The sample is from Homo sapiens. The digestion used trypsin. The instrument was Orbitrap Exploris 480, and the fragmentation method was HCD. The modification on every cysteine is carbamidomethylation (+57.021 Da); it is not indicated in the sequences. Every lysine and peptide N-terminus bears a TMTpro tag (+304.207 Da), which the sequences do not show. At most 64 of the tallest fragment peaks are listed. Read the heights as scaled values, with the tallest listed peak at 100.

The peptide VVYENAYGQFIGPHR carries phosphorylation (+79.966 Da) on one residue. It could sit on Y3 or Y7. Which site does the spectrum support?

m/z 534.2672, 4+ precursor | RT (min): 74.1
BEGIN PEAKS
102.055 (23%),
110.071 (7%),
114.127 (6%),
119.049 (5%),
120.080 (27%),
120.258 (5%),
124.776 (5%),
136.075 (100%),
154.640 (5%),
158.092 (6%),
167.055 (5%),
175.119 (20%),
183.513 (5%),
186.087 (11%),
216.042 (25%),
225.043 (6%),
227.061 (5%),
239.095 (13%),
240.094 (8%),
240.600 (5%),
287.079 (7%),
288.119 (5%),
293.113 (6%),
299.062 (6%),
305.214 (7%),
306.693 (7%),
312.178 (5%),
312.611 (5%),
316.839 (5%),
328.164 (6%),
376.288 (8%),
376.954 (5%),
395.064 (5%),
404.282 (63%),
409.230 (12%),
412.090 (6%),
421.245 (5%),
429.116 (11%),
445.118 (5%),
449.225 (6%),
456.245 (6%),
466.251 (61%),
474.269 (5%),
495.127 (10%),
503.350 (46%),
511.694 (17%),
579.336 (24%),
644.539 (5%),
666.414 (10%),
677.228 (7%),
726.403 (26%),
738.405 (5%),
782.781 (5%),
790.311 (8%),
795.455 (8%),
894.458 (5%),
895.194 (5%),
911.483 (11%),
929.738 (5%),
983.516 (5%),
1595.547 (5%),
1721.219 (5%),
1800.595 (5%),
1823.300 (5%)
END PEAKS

The fragment evidence, b3 at 666.414 and b4 at 795.455, agrees with Y7 but not with Y3. Answer: Y7 (VVYENAY[Phospho]GQFIGPHR).

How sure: secure
Annotated peaks:
y1 175.12
y2 312.18
y3 409.23
y4 466.25
y5 579.34
y6 726.40
y8 911.48
y8(2+) 456.25
b1 404.28
b2 503.35
b3 666.41
b4 795.46
y1-NH3 158.09
y4-NH3 449.23
y8-NH3 894.46
a1 376.29
NA internal 186.09
YE internal 293.11
NAY[Phospho] internal 429.12
Imm-E 102.06
Imm-H 110.07
Imm-F 120.08
Imm-Y 136.08
Imm-Y(ph) 216.04
intact tag 305.21